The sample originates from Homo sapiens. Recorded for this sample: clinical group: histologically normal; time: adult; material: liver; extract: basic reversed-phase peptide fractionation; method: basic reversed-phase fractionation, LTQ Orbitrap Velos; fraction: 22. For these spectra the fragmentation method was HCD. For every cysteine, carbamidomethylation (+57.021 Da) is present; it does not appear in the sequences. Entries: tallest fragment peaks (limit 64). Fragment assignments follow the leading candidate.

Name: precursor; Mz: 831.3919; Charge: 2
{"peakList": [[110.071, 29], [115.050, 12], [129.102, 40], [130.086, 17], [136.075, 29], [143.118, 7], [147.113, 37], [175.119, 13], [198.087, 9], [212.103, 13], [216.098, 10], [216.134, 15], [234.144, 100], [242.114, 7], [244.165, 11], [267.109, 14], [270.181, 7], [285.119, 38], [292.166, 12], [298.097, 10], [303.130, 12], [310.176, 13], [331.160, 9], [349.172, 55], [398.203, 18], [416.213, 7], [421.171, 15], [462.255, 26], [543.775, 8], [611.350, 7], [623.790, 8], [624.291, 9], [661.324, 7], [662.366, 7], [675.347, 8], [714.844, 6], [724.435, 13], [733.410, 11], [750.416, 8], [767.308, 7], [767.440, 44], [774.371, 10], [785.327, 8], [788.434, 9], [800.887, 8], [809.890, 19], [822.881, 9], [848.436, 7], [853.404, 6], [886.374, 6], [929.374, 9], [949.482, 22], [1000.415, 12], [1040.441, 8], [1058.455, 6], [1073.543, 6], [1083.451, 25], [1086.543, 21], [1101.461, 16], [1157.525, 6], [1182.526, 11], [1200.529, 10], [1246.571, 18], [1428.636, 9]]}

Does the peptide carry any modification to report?
Yes. Modification list: carbamylation on the N-terminus.

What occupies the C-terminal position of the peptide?
Lysine, K.

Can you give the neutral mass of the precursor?
1660.769 Da, calculated as (m/z − 1.00728) × 2.

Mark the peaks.
147.113 y1 +K
234.144 y2 +S
349.172 y3 +D
462.255 y4 +I
662.366 y6 +TV
733.410 y7 +A
848.436 y8 +D
949.482 y9 +T
1086.543 y10 +H
543.775 y10 2+
1246.571 y11 +C
623.790 y11 2+
774.371 y14 2+ +TSL
115.050 b1 +(+43.01)-A
216.098 b2 +T
303.130 b3 +S
416.213 b4 +L
929.374 b8
1000.415 b9 +A
1101.461 b10 +T
1200.529 b11 +V
1428.636 b13 +ID
129.102 y1-H2O
130.086 y1-NH3
216.134 y2-H2O
331.160 y3-H2O
714.844 y13-H2O 2+
198.087 b2-H2O
285.119 b3-H2O
398.203 b4-H2O
1083.451 b10-H2O
1182.526 b11-H2O
822.881 precursor-NH3 2+
298.097 CH internal
110.071 H immonium
624.291 y11 2+ 13C

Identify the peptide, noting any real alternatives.
(+43.01)-ATSLCHTDATVIDSK 99%

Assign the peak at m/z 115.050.
The m/z 115.050 peak is b1, meaning the first residue (A), charge 1+.

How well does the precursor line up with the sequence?
The calculated m/z equals 831.3936; accordingly, the error equals -2.0 ppm.